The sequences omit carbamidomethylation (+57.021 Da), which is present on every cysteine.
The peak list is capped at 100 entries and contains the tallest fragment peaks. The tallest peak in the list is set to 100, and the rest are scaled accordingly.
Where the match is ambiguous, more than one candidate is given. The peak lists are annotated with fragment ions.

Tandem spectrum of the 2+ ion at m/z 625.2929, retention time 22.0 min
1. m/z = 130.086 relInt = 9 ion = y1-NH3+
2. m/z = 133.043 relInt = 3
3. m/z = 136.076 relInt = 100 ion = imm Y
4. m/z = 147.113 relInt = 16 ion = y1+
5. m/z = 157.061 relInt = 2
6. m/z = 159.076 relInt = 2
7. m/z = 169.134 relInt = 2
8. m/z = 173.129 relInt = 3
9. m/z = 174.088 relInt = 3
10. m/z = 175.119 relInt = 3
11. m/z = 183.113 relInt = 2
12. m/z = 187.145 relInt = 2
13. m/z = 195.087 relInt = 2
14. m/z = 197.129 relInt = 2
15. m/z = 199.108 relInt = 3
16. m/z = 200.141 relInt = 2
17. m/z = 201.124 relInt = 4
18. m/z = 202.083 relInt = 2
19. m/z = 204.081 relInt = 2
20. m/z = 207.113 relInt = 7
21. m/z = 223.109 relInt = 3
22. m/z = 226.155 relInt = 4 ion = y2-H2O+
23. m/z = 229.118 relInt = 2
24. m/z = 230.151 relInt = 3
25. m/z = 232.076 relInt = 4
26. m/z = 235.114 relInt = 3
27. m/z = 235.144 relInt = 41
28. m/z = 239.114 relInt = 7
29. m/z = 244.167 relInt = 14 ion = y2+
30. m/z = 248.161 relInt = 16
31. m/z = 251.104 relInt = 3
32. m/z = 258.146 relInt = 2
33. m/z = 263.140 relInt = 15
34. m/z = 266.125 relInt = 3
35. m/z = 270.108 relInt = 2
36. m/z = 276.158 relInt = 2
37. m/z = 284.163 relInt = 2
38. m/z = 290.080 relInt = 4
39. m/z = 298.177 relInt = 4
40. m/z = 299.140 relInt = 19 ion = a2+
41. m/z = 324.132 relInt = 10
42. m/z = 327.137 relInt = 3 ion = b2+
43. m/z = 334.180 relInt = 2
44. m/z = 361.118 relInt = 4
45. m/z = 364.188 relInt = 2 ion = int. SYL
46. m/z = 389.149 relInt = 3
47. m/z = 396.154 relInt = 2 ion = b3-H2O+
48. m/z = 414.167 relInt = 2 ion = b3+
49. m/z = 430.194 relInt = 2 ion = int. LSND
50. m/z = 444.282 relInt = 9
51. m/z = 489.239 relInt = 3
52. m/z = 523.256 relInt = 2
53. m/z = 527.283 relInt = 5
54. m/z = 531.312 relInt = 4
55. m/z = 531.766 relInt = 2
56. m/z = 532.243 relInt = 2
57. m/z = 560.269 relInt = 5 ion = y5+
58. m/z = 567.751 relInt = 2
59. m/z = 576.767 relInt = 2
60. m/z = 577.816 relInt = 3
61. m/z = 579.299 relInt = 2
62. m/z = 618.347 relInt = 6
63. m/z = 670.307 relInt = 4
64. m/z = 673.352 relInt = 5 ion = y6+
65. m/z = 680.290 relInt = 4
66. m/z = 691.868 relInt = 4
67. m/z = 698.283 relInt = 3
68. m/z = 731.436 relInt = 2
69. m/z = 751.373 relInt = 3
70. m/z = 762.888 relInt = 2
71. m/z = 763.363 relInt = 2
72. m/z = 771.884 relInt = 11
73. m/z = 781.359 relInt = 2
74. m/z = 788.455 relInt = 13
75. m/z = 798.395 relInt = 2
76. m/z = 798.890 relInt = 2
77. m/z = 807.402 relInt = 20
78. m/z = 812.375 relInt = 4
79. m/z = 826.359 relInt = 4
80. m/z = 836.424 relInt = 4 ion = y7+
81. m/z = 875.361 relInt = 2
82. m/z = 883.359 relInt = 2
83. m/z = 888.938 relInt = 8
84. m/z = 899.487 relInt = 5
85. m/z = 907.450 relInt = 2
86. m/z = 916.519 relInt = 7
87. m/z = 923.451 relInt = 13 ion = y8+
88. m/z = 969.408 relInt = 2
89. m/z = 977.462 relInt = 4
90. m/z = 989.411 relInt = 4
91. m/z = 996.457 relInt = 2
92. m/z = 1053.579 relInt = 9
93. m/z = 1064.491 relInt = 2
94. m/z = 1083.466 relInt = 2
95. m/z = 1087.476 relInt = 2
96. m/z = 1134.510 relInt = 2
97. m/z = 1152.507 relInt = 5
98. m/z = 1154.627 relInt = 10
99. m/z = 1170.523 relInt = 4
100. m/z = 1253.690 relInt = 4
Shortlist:
  YYSYLSNDPK | 0.99
Mass error: +4.0 ppm
Explained intensity: 34%
Bond coverage: 6 of 9
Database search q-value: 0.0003
Neutral mass: 1248.571 Da
Order not fixed by the main ion series: S6-D8
Probable second peptide in the scan: VYACEVTHQGLSSPVTK (3+, m/z 625.98): 248.161 [y2+], 263.140 [b2+], 334.180 [b3+], 444.282 [y4+], 531.312 [y5+], 618.347 [y6+], 731.436 [y7+], 788.455 [y8+], 916.519 [y9+], 1053.579 [y10+], 1154.627 [y11+], 1253.690 [y12+]

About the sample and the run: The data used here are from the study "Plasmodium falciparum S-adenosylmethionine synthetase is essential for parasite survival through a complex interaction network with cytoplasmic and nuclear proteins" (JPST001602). Recorded for this sample: organism: Plasmodium falciparum; strain: NF54; extract: streptavidin pull-down of biotinylated proteins; method: nanoLC-MS/MS Orbitrap Exploris 480 DDA positive mode. Proteins were cut into peptides with trypsin. MS/MS fragmentation: HCD.